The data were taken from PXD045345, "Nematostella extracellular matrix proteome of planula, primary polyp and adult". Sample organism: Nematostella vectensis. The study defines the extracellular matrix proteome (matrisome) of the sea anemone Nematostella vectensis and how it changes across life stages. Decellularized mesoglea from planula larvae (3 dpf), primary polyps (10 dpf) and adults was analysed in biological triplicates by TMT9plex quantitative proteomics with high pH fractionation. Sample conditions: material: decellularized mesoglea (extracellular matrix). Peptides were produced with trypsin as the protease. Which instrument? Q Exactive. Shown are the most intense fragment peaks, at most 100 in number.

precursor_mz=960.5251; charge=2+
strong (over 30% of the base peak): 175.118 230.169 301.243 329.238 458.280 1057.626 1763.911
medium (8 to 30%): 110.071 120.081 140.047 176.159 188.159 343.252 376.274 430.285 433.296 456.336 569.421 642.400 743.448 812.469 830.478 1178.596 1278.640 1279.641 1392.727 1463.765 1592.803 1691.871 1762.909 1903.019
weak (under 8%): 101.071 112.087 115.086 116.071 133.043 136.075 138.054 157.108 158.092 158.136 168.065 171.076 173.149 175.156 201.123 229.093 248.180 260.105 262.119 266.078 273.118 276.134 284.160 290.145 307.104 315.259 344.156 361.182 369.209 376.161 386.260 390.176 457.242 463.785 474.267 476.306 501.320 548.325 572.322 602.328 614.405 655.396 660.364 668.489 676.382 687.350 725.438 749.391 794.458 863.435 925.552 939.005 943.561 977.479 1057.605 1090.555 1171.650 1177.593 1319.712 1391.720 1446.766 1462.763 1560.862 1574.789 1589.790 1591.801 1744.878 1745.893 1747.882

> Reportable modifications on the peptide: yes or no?
Yes. Reportable: a TMT 6/10/11-plex tag on the N-terminus.

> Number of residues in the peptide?
Length: 15 residues.

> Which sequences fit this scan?
[TMT6plex]-VEAITSINNFQIADR
Estimated probability: 0.99

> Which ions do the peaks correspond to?
imm(Q) (101.07) | imm(R-NH3) (112.09) | imm(F) (120.08) | y1-H2O (157.11) | y1-NH3 (158.09) | y1 (175.12) | int. SI (201.12) | int. NN (229.09) | tag ion (230.17) | int. NF (262.12) | y2-NH3 (273.12) | int. FQ (276.13) | y2 (290.15) | a1 (301.24) | b1 (329.24) | y3-NH3 (344.16) | y3 (361.18) | int. NNF (376.16) | int. NFQ (390.18) | a2 (430.29) | y4-NH3 (457.24) | b2 (458.28) | y4 (474.27) | a3 (501.32) | y5 (602.33) | a4 (614.41) | b4 (642.40) | b5-H2O (725.44) | b5 (743.45) | y6 (749.39) | b6-H2O (812.47) | b6 (830.48) | y7 (863.44) | b7-H2O (925.55) | b7 (943.56) | y8 (977.48) | b8 (1057.61) | y9 (1090.56) | b9 (1171.65) | y10 (1177.59) | y11 (1278.64) | y12 (1391.72) | b11 (1446.77) | y13 (1462.76) | y14-NH3 (1574.79) | y14 (1591.80)